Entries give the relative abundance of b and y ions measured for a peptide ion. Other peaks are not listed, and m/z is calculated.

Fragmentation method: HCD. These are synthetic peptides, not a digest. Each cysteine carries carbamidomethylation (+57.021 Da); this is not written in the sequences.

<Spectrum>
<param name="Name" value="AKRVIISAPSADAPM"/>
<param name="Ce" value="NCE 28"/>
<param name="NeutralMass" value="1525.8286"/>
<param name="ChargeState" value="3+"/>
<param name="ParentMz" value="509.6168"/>
<Mz>150.058 247.111 318.148 420.277 468.803 512.319 547.838 568.393 605.351 640.870 681.477 689.396 768.509 839.546</Mz>
<y>40 1000 40 40 30 50 60 30 640 510 40 10 20 160</y>
<label>"y1" "y2" "y3" "b8²⁺" "b9²⁺" "b10²⁺" "b11²⁺" "b5" "b12²⁺" "b13²⁺" "b6" "b14²⁺" "b7" "b8"</label>
</Spectrum>

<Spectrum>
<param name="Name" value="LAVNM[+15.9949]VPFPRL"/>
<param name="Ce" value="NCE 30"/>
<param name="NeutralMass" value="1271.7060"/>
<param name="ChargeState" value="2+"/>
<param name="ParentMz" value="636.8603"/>
<Mz>132.102 185.128 284.197 288.203 385.256 398.240 438.244 495.266 532.324 544.800 545.275 629.377 644.344 728.445 875.481 989.524 1088.592 1159.629</Mz>
<y>70 230 40 20 120 40 10 40 40 20 70 1000 20 160 90 200 100 30</y>
<label>"y1" "b2" "b3" "y2" "y3" "b4" "y7²⁺" "y8²⁺" "y4" "y9²⁺" "b5" "y5" "b6" "y6" "y7" "y8" "y9" "y10"</label>
</Spectrum>

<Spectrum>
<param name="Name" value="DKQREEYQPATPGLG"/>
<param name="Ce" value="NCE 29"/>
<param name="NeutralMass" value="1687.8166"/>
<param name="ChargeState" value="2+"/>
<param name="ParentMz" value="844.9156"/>
<Mz>189.123 246.145 343.198 444.245 539.252 587.778 612.335 623.297 657.331 673.820 722.347 740.394 750.857 786.374 807.400 949.437 1077.496 1174.549 1245.586 1346.634</Mz>
<y>50 40 1000 150 60 40 190 100 10 160 20 10 60 40 60 60 450 10 130 470</y>
<label>"y2" "y3" "y4" "y5" "b8²⁺" "b9²⁺" "y7" "b10²⁺" "b5" "b11²⁺" "b12²⁺" "y8" "b13²⁺" "b6" "b14²⁺" "b7" "b8" "b9" "b10" "b11"</label>
</Spectrum>

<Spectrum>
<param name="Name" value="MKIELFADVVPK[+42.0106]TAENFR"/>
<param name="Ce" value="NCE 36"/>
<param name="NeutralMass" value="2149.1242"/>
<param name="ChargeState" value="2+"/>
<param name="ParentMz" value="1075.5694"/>
<Mz>175.119 260.143 322.187 373.227 436.230 502.269 565.273 636.310 737.358 907.463 1004.516 1103.584 1202.653 1317.680 1388.717 1535.785 1648.869 1777.912</Mz>
<y>190 260 50 250 160 200 70 60 70 50 1000 460 660 480 450 590 210 60</y>
<label>"y1" "b2" "y2" "b3" "y3" "b4" "y4" "y5" "y6" "y7" "y8" "y9" "y10" "y11" "y12" "y13" "y14" "y15"</label>
</Spectrum>

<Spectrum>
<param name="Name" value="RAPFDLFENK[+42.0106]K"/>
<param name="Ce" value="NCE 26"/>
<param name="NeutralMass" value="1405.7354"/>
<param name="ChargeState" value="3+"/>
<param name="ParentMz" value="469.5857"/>
<Mz>147.113 228.146 294.150 317.218 325.198 350.692 354.190 410.732 431.261 472.267 560.304 587.294 700.378 707.372 820.456 847.446 935.483</Mz>
<y>20 70 40 60 20 20 180 30 200 120 440 1000 510 500 50 40 20</y>
<label>"y1" "b2" "b5²⁺" "y2" "b3" "b6²⁺" "y5²⁺" "y6²⁺" "y3" "b4" "y4" "b5" "b6" "y5" "y6" "b7" "y7"</label>
</Spectrum>

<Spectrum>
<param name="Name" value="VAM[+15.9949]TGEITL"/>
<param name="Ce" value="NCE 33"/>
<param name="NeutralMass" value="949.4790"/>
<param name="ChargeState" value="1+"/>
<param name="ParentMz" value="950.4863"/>
<Mz>171.113 233.150 318.148 419.196 476.217 605.260 718.344</Mz>
<y>470 310 770 270 370 1000 220</y>
<label>"b2" "y2" "b3" "b4" "b5" "b6" "b7"</label>
</Spectrum>